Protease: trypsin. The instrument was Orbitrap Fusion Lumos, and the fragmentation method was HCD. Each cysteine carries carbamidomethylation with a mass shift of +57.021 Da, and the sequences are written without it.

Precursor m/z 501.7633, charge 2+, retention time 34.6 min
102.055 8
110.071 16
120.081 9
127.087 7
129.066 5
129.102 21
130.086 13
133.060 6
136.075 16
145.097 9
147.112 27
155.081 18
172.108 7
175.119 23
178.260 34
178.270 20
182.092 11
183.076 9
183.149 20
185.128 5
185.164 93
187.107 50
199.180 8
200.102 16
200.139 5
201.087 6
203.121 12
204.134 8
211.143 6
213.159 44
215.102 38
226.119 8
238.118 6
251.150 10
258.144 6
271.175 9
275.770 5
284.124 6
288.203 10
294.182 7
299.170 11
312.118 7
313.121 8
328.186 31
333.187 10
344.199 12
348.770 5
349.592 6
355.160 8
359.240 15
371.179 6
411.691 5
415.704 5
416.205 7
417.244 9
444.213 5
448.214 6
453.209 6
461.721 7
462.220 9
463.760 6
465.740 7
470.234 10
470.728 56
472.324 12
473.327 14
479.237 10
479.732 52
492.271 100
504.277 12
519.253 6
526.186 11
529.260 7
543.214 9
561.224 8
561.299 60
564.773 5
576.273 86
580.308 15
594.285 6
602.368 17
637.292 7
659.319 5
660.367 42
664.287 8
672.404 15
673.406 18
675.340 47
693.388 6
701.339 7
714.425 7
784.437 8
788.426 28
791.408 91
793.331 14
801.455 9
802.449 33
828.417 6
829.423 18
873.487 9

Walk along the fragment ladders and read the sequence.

Since the precursor at m/z 501.7633 has charge 2+, its neutral mass is 1001.512 Da.

y ladder as read from the C-terminus, with water plus a proton (19.018) as the base:
y1 175.119: +156.101 = R
y3 333.187: +158.068 = a gap, perhaps A + S, or G + T
y4 448.214: +115.027 = D
y5 519.253: +71.039 = A
y6 576.273: +57.020 = G
y7 675.340: +99.067 = V
y8 788.426: +113.086 = L/I
Remaining mass between the last y ion and MH+: 214.09 = a gap, perhaps D + V

Beginning at a proton (1.007), read the b ions from the N-terminus:
b2 215.102: +214.095 = a gap, perhaps D + V
b3 328.186: +113.084 = L/I

So far the sequence reads [214.095]LVGAD[158.068]R, with masses in place of the unread parts. Mass does not tell L from I, so L stands for either.

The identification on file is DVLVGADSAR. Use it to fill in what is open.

The gap of 214.095 is DV, calculated 214.095.
The gap of 158.068 is SA, calculated 158.069.
Total: 1001.514 Da calculated, 1001.512 Da from the precursor.

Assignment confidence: firm
Marked peaks: y(1) = 175.12 | y(3) = 333.19 | y(4) = 448.21 | y(5) = 519.25 | y(6) = 576.27 | y(7) = 675.34 | y(8) = 788.43 | b(2) = 215.10 | b(3) = 328.19 | a(2) = 187.11
Probable second peptide in the scan: VIMVGSGGVGK, 2+, precursor 502.28. Ions: y(1) = 147.11 | y(2) = 204.13 | b(2) = 213.16 | b(3) = 344.20 | y(5) = 417.24 | y(6) = 504.28 | y(7) = 561.30 | y(8) = 660.37 | y(9) = 791.41